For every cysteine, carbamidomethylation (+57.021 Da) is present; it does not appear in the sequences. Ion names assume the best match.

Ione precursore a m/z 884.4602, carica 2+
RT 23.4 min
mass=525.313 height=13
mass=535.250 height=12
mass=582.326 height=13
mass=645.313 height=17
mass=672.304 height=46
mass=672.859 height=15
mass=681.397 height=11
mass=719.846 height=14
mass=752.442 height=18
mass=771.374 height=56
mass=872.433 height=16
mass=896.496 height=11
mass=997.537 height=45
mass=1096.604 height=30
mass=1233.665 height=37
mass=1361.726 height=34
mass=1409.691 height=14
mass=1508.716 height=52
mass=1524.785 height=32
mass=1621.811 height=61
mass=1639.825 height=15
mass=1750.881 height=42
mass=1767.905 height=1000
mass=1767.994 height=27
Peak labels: 525.313 is y5 | 535.250 is b5 | 582.326 is y6 | 672.304 is b6 | 672.859 is y14-NH3++ | 681.397 is y7 | 752.442 is y8 | 771.374 is b7 | 872.433 is b8 | 896.496 is y10 | 997.537 is y11 | 1096.604 is y12 | 1233.665 is y13 | 1361.726 is y14 | 1508.716 is b16 | 1524.785 is y15 | 1621.811 is b17 | 1767.905 is precursor
What it could be:
1. SGVYQHVTGSAVGGHAIK (secure, 99%)
Elemental formula: C77H122N24O24; Theoretical neutral mass: 1766.9064 Da; Mass error: -0.3 ppm; Intensity explained: 92%; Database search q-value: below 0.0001; Protein: Cathepsin B (ctsba, A0A8D0CWB6); Residues: 263-280; Observed mass: 1766.906 Da; Residues whose order the peaks leave open: S1-V3, G9-S10, G14-A16

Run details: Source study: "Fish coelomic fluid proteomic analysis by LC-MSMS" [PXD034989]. Cleaved with trypsin. Acquisition was done on timsTOF Pro.